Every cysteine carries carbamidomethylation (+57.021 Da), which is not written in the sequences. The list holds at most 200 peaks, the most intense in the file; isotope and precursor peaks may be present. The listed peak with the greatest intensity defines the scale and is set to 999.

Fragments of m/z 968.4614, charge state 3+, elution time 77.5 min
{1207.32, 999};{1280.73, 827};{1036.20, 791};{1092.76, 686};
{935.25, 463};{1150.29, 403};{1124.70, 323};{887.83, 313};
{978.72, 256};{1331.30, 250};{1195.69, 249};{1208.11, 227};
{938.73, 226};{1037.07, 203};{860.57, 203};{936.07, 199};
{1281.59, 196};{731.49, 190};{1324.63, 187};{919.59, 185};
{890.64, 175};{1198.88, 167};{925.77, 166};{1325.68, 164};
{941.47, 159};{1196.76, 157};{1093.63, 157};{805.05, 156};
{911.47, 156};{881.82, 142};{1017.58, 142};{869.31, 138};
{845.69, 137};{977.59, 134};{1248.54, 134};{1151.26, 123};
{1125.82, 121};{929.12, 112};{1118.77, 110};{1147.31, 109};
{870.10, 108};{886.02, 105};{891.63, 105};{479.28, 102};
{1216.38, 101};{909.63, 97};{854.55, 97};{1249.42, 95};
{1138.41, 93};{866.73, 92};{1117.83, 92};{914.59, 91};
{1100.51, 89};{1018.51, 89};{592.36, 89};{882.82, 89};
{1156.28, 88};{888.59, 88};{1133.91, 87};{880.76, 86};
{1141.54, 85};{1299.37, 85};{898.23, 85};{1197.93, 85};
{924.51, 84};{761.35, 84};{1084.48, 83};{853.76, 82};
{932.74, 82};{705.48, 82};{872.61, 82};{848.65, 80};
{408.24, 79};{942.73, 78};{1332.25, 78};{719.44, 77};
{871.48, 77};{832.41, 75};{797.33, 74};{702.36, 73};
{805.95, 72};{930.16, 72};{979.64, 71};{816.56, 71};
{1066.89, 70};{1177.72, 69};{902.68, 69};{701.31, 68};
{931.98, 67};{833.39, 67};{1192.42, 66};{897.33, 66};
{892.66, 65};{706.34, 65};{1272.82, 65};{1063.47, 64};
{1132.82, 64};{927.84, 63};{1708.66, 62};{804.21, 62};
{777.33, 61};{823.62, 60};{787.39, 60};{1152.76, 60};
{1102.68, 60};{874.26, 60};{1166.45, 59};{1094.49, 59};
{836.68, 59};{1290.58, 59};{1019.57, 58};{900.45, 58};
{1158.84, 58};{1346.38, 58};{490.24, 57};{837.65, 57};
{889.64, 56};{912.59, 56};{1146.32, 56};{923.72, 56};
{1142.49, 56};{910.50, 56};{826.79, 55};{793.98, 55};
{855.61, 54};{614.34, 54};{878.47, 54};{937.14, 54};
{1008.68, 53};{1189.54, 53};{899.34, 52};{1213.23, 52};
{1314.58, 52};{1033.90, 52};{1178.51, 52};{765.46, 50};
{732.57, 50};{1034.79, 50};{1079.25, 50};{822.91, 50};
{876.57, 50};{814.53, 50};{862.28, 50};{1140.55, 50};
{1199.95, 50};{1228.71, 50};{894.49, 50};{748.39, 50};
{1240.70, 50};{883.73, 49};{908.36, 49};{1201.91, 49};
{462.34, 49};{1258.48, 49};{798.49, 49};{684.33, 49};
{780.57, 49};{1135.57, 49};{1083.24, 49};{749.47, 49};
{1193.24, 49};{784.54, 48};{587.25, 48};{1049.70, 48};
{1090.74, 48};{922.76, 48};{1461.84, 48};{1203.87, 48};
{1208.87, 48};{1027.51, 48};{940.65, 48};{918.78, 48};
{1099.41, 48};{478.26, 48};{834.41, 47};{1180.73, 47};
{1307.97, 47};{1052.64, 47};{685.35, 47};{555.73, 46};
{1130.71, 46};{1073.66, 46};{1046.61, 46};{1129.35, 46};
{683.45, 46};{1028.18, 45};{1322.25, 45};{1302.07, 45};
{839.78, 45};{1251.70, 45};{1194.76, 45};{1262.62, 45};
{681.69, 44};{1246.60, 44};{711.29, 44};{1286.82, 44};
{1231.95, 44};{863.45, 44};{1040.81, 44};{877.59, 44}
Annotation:
408.24,y3 +NFK
479.28,y4 +A
592.36,y5 +L
705.48,y6 +I
890.64,y8 +GQ
977.59,y9 +S
1124.70,y10 +F
1195.69,y11 +A
1324.63,y12 +E
1461.84,y13 +H
731.49,y13²⁺
805.05,y14²⁺ +F
978.72,y17²⁺ +AFE
1036.20,y18²⁺ +D
1092.76,y19²⁺ +I
1150.29,y20²⁺ +D
1207.32,y21²⁺ +N
1280.73,y22²⁺ +M(+15.99)
1331.30,y23²⁺ +T
887.83,y23³⁺
925.77,y24³⁺ +L
490.24,b5
719.44,b7 +ND
832.41,b8 +I
854.55,b15²⁺
1156.28,b21²⁺
1248.54,b23²⁺ +LA
872.61,y8-H2O
891.63,y8 M+1
1125.82,y10 M+1
1196.76,y11 M+1
1325.68,y12 M+1
Top hit: AGLTM(+15.99)NDIDAFEFHEAFSGQILANFK picked at isotope +1
Assignment confidence: strong
Modified residues: oxidation on M5 | Molecular formula: C131H192N32O41S | Calculated monoisotopic mass: 2901.3643 Da | Intensity explained: 38% | Neutral mass: 2902.362 Da (M+1 peak)

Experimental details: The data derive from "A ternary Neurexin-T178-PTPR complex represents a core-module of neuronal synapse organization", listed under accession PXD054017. Organisms in this study: Mus musculus and Rattus norvegicus. Multi-epitope affinity purifications with many antibodies against synaptic proteins, using solubilized mouse brain membranes, were analysed by label-free MS to map trans-synaptic protein networks; IgG and target-knockout APs serve as negative controls. Knockdown of the tetraspanin T178B in cultured neurons tested its role in the Neurexin-T178-PTPR core module. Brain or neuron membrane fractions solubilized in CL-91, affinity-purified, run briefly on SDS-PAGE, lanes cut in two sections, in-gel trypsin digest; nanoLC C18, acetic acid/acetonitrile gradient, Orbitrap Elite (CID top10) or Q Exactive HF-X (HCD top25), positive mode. Sample conditions: material: brain membrane fraction; treatment: affinity purification with anti-NRX1-3; method: Orbitrap Elite, CID top10. The proteins were cleaved with trypsin. The experiment used CID for fragmentation. MS2 resolution: low (0.5 m/z tolerance).